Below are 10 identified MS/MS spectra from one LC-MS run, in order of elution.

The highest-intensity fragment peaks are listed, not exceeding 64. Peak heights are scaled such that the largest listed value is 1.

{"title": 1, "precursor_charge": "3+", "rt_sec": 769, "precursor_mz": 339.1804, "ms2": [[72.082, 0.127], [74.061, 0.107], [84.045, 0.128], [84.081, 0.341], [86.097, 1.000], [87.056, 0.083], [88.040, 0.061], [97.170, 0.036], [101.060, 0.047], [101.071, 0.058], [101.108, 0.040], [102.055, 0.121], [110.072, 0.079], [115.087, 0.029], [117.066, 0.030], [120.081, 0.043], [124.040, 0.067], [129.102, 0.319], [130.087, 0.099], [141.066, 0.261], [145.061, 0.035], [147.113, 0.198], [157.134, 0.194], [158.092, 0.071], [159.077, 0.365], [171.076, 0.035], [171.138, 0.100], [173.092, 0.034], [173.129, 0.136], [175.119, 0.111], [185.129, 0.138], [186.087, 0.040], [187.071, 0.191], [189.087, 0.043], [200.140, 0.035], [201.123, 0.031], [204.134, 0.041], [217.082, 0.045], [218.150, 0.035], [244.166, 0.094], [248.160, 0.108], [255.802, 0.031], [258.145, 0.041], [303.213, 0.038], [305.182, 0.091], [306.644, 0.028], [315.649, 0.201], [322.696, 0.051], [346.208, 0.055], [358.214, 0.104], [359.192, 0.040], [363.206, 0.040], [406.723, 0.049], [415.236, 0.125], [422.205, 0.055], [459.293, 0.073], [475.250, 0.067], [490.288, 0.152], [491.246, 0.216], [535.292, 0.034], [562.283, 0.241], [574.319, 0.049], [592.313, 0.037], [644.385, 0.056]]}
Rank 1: GENANNIKR
Match probability: 0.95
Next best: none
Theoretical neutral mass: 1014.5207 Da; Bonds covered: 5 of 8; From protein: Leucine-rich PPR motif-containing protein, mitochondrial (bsf, Q9VJ86); Species: Drosophila melanogaster
Identified fragments:
ion	m/z
imm(E-H2O)	84.045
imm(K-NH3)	84.081
imm(L/I)	86.097
imm(N)	87.056
imm(K)	101.108
imm(E)	102.055
y1-NH3	158.092
a2	159.077
y1	175.119
b2	187.071
y3-NH3++	200.140
y2	303.213
y5++	322.696
y6++	358.214
y7-NH3++	406.723
y7++	415.236
y5	644.385

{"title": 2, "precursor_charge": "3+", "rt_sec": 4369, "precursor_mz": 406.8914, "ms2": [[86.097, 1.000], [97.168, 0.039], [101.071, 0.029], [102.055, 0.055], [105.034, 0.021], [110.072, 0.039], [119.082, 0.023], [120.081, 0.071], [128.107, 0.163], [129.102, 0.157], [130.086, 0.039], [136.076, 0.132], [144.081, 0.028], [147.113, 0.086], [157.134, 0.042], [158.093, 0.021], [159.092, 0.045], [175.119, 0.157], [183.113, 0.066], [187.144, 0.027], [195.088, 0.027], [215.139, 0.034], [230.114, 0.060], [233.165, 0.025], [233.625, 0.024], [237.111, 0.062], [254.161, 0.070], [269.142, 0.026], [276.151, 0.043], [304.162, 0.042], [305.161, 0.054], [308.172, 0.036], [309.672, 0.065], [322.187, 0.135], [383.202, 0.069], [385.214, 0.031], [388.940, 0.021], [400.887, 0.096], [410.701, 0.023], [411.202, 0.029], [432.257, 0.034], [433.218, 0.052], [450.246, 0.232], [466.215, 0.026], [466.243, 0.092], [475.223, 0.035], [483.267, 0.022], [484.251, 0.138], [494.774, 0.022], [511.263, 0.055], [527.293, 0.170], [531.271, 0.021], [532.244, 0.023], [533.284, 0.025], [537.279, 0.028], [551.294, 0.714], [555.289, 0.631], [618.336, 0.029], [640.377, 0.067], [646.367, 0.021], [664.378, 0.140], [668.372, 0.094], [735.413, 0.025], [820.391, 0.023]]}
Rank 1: RPETAITQFR
Match probability: 0.99
Next best: none
Theoretical neutral mass: 1217.6517 Da; Bonds covered: 8 of 9
Identified fragments:
ion	m/z
imm(L/I)	86.097
imm(Q)	101.071
imm(E)	102.055
imm(F)	120.081
y1-NH3	158.093
y1	175.119
int. IT-CO	187.144
int. IT	215.139
int. TQ	230.114
b4-H2O++	233.625
b2	254.161
b5-H2O++	269.142
y4++	276.151
y2-NH3	305.161
y2	322.187
b3	383.202
b7++	385.214
p-H2O+++	400.887
y3-NH3	433.218
y3	450.246
b4-H2O	466.243
b4	484.251
a5	527.293
y4-H2O	533.284
b5-H2O	537.279
y4	551.294
b5	555.289
a6	640.377
y5-H2O	646.367
y5	664.378
b6	668.372
y6	735.413

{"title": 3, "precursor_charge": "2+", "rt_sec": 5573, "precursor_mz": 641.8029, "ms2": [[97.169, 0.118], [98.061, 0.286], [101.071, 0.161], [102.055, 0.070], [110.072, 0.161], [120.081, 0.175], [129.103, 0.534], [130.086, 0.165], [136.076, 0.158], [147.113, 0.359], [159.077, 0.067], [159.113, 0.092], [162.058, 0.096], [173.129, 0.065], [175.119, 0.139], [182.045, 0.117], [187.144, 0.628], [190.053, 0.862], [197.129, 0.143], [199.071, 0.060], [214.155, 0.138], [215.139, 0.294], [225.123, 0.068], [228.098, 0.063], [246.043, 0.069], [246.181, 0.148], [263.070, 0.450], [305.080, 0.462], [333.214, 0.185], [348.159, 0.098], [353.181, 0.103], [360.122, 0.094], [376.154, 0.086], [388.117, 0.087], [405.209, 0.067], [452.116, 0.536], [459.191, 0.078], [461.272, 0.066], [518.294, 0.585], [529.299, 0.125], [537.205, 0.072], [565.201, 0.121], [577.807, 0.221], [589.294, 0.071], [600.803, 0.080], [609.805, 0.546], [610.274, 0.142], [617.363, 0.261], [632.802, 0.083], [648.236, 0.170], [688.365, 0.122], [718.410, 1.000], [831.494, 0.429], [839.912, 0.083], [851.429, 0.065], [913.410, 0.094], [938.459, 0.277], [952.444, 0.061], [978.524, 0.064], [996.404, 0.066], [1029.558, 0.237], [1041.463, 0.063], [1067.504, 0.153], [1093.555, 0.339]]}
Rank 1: (+42.01)-M(+15.99)DM(+15.99)ITVGQSVK
Match probability: 0.99
Next best: none
Theoretical neutral mass: 1281.5945 Da; Bonds covered: 10 of 10; From protein: Kinesin-like protein Klp10A (Klp10A, Q960Z0); Species: Drosophila melanogaster
Identified fragments:
ion	m/z
imm(Q)	101.071
y1-H2O	129.103
y1-NH3	130.086
y1	147.113
a1	162.058
int. IT-CO	187.144
b1	190.053
int. IT-H2O	197.129
int. IT	215.139
y2	246.181
int. DM(+15.99)	263.070
b2	305.080
y3	333.214
int. DM(+15.99)I	376.154
b3-CH4SO	388.117
b3	452.116
y4	461.272
y5	518.294
a4	537.205
b4	565.201
p-CH4SO++	609.805
y6	617.363
p-H2O++	632.802
b5-H2O	648.236
y7	718.410
y8	831.494
y9	978.524
y10-CH4SO	1029.558
y10	1093.555

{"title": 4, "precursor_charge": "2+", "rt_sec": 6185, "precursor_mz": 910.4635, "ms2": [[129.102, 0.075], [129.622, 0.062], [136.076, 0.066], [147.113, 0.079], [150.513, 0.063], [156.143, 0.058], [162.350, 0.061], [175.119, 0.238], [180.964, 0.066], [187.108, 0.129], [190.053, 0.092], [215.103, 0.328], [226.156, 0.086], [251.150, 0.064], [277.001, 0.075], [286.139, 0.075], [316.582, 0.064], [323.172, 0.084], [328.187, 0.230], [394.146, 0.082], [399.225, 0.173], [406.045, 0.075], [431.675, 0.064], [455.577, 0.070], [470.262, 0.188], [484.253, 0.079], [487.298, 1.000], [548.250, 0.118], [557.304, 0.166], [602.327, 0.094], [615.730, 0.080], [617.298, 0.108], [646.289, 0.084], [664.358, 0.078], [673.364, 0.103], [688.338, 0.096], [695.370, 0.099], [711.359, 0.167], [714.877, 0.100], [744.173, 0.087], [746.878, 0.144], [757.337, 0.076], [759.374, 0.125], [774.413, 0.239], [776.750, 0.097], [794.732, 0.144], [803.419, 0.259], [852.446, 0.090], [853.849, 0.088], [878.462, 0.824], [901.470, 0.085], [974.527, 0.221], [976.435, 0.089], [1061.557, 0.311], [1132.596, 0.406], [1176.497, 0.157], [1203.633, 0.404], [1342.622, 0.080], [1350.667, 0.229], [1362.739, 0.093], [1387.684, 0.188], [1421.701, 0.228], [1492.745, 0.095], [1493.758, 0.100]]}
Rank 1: DVIAAM(+15.99)AASSITADPSKR
Match probability: 0.99
Next best: none
Theoretical neutral mass: 1818.9146 Da; Bonds covered: 13 of 17
Identified fragments:
ion	m/z
y1	175.119
a2	187.108
b2	215.103
b3	328.187
b4	399.225
b5	470.262
y4	487.298
y5	602.327
b6	617.298
y6	673.364
b7	688.338
b8-CH4SO	695.370
y14++	711.359
y15-CH4SO++	714.877
y15++	746.878
b8	759.374
y7	774.413
y16++	803.419
p-CH4SO++	878.462
p-H2O++	901.470
y9	974.527
y10	1061.557
y11	1132.596
y12	1203.633
y13	1350.667
y14	1421.701
y15	1492.745
y15 M+1	1493.758

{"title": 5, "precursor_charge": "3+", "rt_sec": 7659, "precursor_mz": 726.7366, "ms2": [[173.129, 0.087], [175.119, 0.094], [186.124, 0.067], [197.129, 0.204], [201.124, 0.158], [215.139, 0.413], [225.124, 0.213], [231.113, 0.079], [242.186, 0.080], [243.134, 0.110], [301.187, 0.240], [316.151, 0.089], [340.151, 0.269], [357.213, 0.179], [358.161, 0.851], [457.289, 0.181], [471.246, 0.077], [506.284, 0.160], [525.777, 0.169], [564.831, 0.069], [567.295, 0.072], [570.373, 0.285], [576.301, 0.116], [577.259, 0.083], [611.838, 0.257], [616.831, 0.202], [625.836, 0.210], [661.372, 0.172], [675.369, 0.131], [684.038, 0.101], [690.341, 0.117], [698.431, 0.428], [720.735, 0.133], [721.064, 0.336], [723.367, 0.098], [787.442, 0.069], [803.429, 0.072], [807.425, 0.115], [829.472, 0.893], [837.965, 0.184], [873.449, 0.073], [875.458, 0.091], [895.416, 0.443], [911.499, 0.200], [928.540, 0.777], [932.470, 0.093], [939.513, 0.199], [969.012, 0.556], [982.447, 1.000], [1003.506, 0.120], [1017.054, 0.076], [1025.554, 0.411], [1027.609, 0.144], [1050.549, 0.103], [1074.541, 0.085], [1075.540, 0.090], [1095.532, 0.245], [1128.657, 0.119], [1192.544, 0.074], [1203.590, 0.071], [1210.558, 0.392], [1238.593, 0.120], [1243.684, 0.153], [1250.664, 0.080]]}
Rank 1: KLDFTTTKDTVVMQLRPGK
Match probability: 0.99
Next best: none
Theoretical neutral mass: 2177.1878 Da; Bonds covered: 15 of 18; From protein: Coatomer subunit alpha (alphaCOP, O77285); Species: Drosophila melanogaster
Identified fragments:
ion	m/z
int. TV-CO	173.129
y2-H2O	186.124
int. TV	201.124
b2	242.186
y3	301.187
int. DTV	316.151
b3	357.213
y4	457.289
b9++	525.777
y10++	564.831
b10-H2O++	567.295
y5	570.373
b10++	576.301
b11-H2O++	616.831
b11++	625.836
b12++	675.369
y18+++	684.038
y6	698.431
p-H2O+++	720.735
p-NH3+++	721.064
y14++	787.442
b7	807.425
y7	829.472
y15++	837.965
y16++	911.499
y8	928.540
b16++	939.513
y17++	969.012
y18++	1025.554
y9	1027.609
b9	1050.549
y10	1128.657
y11	1243.684
b11	1250.664

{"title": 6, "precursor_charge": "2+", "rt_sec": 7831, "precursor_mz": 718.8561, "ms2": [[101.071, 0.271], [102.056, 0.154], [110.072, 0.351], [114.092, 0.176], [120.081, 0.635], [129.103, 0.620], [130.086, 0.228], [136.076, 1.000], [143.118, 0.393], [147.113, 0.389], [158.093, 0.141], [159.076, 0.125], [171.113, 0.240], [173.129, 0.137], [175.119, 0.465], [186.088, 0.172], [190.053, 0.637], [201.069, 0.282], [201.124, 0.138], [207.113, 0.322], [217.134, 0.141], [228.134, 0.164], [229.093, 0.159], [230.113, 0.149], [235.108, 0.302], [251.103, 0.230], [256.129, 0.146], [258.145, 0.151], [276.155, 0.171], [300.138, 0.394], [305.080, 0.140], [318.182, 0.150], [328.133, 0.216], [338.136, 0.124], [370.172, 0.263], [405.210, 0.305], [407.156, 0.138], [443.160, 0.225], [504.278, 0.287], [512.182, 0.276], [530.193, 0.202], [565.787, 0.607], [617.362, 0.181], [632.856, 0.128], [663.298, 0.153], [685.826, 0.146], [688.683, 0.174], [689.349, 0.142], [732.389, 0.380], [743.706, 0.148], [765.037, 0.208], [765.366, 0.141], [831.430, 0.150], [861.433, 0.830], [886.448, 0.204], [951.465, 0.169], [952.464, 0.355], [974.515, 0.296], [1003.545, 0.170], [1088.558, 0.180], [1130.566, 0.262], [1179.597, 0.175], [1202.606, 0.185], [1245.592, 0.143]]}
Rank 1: YANNLEDIVTER
Match probability: 0.99
Next best: none
Theoretical neutral mass: 1435.6943 Da; Bonds covered: 9 of 11; From protein: Receptor-type guanylate cyclase Gyc76C (Gyc76C, Q7JQ32); Species: Drosophila melanogaster
Identified fragments:
ion	m/z
imm(E)	102.056
imm(Y)	136.076
y1-NH3	158.093
y1	175.119
a2	207.113
b2	235.108
y3	405.210
y4	504.278
y5	617.362
y6	732.389
y7	861.433
y8	974.515
y9	1088.558
y10	1202.606

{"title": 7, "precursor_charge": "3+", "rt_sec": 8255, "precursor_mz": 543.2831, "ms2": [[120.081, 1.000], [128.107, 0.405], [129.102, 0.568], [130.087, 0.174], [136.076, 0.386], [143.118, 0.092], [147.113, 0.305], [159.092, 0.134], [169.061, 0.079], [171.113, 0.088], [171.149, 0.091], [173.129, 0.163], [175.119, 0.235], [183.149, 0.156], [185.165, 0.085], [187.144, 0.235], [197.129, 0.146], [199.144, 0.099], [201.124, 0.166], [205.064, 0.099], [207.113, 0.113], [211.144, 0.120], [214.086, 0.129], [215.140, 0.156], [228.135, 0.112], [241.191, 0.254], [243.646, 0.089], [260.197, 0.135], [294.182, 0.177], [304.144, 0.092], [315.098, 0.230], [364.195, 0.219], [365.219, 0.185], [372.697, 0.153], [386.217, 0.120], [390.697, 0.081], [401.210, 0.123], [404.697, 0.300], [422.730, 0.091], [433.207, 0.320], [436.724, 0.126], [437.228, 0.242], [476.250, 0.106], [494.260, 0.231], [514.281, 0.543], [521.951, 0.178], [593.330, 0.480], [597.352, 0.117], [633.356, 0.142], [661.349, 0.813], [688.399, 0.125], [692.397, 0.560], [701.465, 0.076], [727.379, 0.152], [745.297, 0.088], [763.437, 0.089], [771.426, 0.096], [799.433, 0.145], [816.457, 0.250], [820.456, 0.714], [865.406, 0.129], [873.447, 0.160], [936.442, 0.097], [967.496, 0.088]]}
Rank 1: M(+15.99)RPIFM(+15.99)GAVVEAFK
Match probability: 0.99
Next best: none
Theoretical neutral mass: 1626.8262 Da; Bonds covered: 11 of 13; From protein: Symplekin (Sym, Q8MSU4); Species: Drosophila melanogaster
Identified fragments:
ion	m/z
imm(F)	120.081
y1-H2O	129.102
y1-NH3	130.087
int. AV-CO	143.118
y1	147.113
int. AV	171.113
int. VV-CO	171.149
int. PI-CO	183.149
int. VV	199.144
int. M(+15.99)G	205.064
int. PI	211.144
int. GAV	228.135
y2	294.182
b2	304.144
y3	365.219
b6++	404.697
b7++	433.207
y4-H2O	476.250
y4	494.260
b4	514.281
p-CH4SO+++	521.951
y5	593.330
b5-CH4SO	597.352
a5	633.356
b5	661.349
y6	692.397
y7	763.437
y8	820.456
b7	865.406
b8	936.442
y9	967.496

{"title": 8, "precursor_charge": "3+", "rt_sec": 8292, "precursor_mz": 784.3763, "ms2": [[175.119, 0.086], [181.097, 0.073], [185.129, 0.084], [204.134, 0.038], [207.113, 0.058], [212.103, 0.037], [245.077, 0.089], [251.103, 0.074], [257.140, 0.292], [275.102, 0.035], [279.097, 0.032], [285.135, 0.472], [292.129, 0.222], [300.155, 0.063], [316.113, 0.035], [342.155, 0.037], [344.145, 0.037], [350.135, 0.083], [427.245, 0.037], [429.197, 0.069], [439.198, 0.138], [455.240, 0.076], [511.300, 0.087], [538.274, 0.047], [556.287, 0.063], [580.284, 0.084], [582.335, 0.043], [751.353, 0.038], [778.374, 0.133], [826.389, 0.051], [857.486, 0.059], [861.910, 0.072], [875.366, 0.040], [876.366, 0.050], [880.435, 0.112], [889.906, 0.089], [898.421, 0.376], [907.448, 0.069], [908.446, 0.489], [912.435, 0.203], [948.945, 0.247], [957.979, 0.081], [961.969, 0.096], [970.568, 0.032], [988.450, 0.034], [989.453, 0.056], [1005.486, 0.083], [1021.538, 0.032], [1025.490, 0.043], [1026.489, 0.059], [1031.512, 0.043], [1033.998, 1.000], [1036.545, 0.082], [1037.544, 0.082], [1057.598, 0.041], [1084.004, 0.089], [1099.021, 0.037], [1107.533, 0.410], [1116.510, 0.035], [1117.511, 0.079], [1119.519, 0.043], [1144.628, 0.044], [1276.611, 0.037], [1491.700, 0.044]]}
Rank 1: HFGLTPEQYAENLRDNYQR
Match probability: 0.90
Next best: none
Theoretical neutral mass: 2350.1091 Da; Bonds covered: 7 of 18
Identified fragments:
ion	m/z
y1	175.119
a2	257.140
b2	285.135
int. QY	292.129
b3	342.155
a4	427.245
b4	455.240
b5-H2O	538.274
b5	556.287
y4	580.284
p-H2O+++	778.374
y14-NH3++	889.906
y14++	898.421
y15++	948.945
y16++	1005.486
y17-NH3++	1025.490
y17++	1033.998
y18-NH3++	1099.021
y18++	1107.533
Probably co-isolated: SFDVQIC(+125.05)NEAASR/2 at m/z 782.86, with b3 350.135, y7 875.366, y8 988.450, y9 1116.510

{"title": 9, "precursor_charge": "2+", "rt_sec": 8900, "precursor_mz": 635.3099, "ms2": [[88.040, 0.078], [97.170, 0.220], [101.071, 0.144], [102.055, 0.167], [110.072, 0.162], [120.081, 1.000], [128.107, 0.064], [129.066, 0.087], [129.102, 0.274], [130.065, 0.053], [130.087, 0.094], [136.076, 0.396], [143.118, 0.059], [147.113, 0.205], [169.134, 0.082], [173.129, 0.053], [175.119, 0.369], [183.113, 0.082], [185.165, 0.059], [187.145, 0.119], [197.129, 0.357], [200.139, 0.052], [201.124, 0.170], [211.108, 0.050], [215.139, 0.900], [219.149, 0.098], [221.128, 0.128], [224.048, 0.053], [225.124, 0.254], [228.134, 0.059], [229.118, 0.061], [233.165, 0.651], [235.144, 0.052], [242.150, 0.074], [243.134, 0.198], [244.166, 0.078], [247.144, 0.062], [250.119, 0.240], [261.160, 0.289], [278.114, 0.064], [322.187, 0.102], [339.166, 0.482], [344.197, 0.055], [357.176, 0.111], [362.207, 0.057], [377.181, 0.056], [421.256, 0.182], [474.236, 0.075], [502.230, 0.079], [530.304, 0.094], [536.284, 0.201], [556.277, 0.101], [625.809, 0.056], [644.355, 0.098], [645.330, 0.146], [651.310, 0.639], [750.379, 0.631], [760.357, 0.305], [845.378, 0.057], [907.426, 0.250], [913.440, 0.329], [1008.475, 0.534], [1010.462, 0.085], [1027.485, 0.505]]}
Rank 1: EINYVDDVFR
Match probability: 0.99
Next best: none
Theoretical neutral mass: 1268.6037 Da; Bonds covered: 8 of 9
Identified fragments:
ion	m/z
imm(D)	88.040
a1	102.055
imm(F)	120.081
imm(Y)	136.076
y1	175.119
int. IN-CO	200.139
a2	215.139
int. VF-CO	219.149
b2-H2O	225.124
int. IN	228.134
b2	243.134
int. VF	247.144
int. NY-CO	250.119
int. NY	278.114
y2	322.187
b3-H2O	339.166
b3	357.176
int. NYV	377.181
y3	421.256
b4-H2O	502.230
y4	536.284
y5	651.310
y6	750.379
y7	913.440
y8-NH3	1010.462
y8	1027.485

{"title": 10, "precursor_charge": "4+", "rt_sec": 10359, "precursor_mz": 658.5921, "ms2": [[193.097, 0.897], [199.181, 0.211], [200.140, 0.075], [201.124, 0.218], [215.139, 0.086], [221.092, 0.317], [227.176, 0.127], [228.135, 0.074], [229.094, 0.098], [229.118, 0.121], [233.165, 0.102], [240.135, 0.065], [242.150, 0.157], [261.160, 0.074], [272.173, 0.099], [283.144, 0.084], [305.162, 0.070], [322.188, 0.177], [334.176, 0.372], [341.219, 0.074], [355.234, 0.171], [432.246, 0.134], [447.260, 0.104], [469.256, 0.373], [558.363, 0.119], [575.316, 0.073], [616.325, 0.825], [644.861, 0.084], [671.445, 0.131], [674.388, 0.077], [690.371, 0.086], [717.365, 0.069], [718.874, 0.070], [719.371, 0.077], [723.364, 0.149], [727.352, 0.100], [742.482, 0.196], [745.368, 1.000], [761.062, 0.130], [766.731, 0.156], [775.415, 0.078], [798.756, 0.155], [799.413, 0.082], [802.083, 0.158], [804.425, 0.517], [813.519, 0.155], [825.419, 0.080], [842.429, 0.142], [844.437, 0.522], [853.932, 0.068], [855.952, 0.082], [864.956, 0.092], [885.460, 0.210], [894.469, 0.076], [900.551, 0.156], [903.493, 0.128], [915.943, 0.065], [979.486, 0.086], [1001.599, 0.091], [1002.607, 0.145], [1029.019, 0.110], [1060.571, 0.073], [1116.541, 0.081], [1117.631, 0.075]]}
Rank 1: GYIIQVKEEKPTENGTVEFFFR
Match probability: 0.99
Next best: none
Theoretical neutral mass: 2630.3381 Da; Bonds covered: 12 of 21
Identified fragments:
ion	m/z
a2	193.097
int. II-CO	199.181
int. QV-CO	200.140
int. TV	201.124
b2	221.092
int. II	227.176
int. QV	228.135
int. VE	229.118
int. IQ	242.150
y2-NH3	305.162
y2	322.188
b3	334.176
int. IQV	341.219
int. IIQ	355.234
b4	447.260
y3	469.256
b5	575.316
y4	616.325
b6	674.388
y5-H2O	727.352
y5	745.368
y19+++	766.731
y20+++	804.425
y6	844.437
b16-H2O++	885.460
b16++	894.469
y16++	979.486
y17++	1029.019
b9	1060.571
y9	1116.541

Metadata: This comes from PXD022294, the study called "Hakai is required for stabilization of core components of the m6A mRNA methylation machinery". Origin (species): Drosophila melanogaster. The study asks how the E3 ubiquitin ligase Hakai contributes to the m6A mRNA methyltransferase complex in Drosophila S2R+ cells. Proteome analyses compared Hakai-depleted cells with lacZ dsRNA control cells using SILAC forward and reverse label swaps, and label-free proteomes were acquired for control knockdowns. Digestion protease: trypsin. Spectra were recorded on Q Exactive Plus using HCD fragmentation.